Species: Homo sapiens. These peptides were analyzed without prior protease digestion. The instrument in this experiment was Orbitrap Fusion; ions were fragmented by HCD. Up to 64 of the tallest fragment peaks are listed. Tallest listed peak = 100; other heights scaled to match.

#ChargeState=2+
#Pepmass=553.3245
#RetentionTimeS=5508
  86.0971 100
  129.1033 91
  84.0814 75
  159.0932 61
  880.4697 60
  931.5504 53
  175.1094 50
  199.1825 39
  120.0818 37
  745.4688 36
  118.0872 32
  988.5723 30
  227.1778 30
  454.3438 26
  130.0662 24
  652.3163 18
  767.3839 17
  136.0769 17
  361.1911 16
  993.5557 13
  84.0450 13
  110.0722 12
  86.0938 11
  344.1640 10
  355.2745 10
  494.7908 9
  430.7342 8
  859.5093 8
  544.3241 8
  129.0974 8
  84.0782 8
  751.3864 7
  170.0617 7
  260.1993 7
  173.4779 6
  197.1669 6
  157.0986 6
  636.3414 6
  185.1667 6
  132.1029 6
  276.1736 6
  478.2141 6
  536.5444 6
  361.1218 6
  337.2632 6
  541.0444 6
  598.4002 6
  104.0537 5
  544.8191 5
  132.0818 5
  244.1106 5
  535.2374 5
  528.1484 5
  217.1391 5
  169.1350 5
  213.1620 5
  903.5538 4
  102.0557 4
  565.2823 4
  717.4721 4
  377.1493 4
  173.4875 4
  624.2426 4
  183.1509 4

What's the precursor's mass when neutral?
Taking the proton mass 1.00728 off the m/z and then multiplying by 2 gives 1104.634 Da.

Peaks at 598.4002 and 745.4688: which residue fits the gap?
Taking the difference yields 147.0686, in agreement with phenylalanine (F), residue mass 147.0684.

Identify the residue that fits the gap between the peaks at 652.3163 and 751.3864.
A difference of 99.0701 is observed; it matches valine (V), residue mass 99.0684.

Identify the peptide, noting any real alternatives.
KLLVSGFWGV, probability 0.99

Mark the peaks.
118.09 y1 | 175.11 y2 | 361.19 y3 | 565.28 y5 | 652.32 y6 | 751.39 y7 | 355.27 b3 | 454.34 b4 | 598.40 b6 | 745.47 b7 | 931.55 b8 | 988.57 b9 | 494.79 b9^2 | 157.10 y2-H2O | 337.26 b3-H2O | 717.47 a7 | 903.55 a8 | 544.32 precursor-H2O^2 | 544.82 precursor-NH3^2 | 185.17 int. LV-CO | 199.18 int. LL-CO | 213.16 int. LV | 227.18 int. LL | 244.11 int. WG | 478.21 int. SGFW | 84.08 Imm-K-NH3 | 86.10 Imm-L/I | 120.08 Imm-F | 159.09 Imm-W

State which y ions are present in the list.
y1, y2, y3, y5, y6 and y7.

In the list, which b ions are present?
b3, b4, b6, b7, b8 and b9.

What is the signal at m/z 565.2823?
The peak at m/z 565.2823 comes from y5, that is, the last 5 residues (GFWGV), charge 1+.

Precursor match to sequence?
Computed m/z 553.3239, giving +1.2 ppm error.